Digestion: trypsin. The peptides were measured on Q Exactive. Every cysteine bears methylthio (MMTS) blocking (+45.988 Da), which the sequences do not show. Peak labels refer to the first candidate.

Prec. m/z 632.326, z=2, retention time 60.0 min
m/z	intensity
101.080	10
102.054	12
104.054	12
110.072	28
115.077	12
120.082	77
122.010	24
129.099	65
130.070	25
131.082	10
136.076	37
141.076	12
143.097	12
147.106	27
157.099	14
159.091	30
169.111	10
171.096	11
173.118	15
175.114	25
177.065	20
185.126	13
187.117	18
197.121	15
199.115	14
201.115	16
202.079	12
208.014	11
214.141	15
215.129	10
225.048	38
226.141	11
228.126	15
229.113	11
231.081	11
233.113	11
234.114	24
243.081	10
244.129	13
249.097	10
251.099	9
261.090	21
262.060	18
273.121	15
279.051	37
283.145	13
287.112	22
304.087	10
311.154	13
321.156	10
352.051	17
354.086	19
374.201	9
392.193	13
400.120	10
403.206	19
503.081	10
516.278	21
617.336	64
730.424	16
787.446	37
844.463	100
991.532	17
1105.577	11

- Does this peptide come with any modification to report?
  No, there is none to report.

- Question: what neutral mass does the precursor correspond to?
  The neutral mass is 1262.637 Da, from (m/z − 1.00728) × 2.

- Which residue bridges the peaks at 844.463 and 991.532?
  The distance between the peaks is 147.069, which fits the residue mass of phenylalanine (F), 147.068.

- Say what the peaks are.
  403.206 y3 +NNR
617.336 y5 +TI
730.424 y6 +I
787.446 y7 +G
844.463 y8 +G
991.532 y9 +F
1105.577 y11 +GG
273.121 b4
131.082 a2
120.082 imm(F)

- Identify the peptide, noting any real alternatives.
  ASGGFGGITINNR
Match probability: 99%

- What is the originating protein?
  Multicopper oxidase (LOC102581894, M1A0X0), residues 142 to 154; number of other genes with the same peptide: 1.

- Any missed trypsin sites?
  Zero.

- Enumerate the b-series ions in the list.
  b4.